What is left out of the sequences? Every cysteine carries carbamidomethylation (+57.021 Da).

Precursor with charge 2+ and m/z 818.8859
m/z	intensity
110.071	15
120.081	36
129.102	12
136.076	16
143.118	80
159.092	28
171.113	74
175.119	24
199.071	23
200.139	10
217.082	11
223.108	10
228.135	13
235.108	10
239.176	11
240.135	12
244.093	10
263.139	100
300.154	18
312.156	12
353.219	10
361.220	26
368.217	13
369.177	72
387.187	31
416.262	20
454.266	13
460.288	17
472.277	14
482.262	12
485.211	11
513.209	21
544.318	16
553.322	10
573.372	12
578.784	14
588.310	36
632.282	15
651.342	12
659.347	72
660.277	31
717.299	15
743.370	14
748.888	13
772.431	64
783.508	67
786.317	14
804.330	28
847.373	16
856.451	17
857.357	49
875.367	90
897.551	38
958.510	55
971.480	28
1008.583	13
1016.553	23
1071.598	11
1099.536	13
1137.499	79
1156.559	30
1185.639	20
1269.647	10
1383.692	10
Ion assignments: 110.07 (imm H); 120.08 (imm F); 136.08 (imm Y); 143.12 (a2); 171.11 (b2); 263.14 (y2); 300.15 (b3); 369.18 (b4-18); 387.19 (b4); 482.26 (b5-18); 513.21 (PYDH internal); 660.28 (PYDHF internal); 717.30 (PYDHFG internal); 1137.50 (y10)
Best candidate: GLESIPYDHFGSAPF
Reliability: 80%
Close rivals: none close

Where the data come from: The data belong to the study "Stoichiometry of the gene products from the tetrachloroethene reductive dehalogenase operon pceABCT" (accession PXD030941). Sample from Dehalobacter restrictus. Digestion protease: trypsin. Setup: Orbitrap Exploris 480, HCD.